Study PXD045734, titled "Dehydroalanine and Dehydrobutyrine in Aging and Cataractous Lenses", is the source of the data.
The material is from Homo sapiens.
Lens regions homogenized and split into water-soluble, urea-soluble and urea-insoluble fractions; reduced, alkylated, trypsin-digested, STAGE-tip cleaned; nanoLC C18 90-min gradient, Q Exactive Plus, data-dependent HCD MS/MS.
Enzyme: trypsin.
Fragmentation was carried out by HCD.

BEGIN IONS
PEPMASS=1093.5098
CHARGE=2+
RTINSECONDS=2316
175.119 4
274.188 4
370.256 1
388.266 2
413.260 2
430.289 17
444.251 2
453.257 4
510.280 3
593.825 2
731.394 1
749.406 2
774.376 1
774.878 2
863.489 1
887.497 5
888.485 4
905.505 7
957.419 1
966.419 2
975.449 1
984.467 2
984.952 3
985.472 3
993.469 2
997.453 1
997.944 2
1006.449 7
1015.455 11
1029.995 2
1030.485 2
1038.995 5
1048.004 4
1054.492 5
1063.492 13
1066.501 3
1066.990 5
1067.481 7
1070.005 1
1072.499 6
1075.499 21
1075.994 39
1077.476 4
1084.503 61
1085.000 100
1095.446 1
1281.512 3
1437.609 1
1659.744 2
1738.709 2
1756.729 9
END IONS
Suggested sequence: AEFSGEC[+57.0215]SNLADRGFDRVR (confidence 90%)
Modified residues: carbamidomethylation on C7
Chemical formula: C90H140N30O32S
Calculated mass: 2184.9971 Da
Precursor mass error: +3.7 ppm
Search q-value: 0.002
Observed mass: 2185.005 Da
Fragment annotation: 175.119: y1 | 274.188: y2 | 413.260: y3-NH3 | 430.289: y3 | 593.825: y10-H2O++ | 731.394: y6-H2O | 749.406: y6 | 774.376: y13-H2O++ | 774.878: y13-NH3++ | 887.497: y7-H2O | 888.485: y7-NH3 | 905.505: y7 | 984.467: y17-H2O++ | 984.952: y17-NH3++ | 993.469: y17++ | 997.453: b18-H2O++ | 997.944: b18-NH3++ | 1006.449: b18++ | 1084.503: p-H2O++ | 1085.000: p-NH3++ | 1095.446: b10 | 1281.512: b12 | 1437.609: b13 | 1738.709: b16-H2O | 1756.729: b16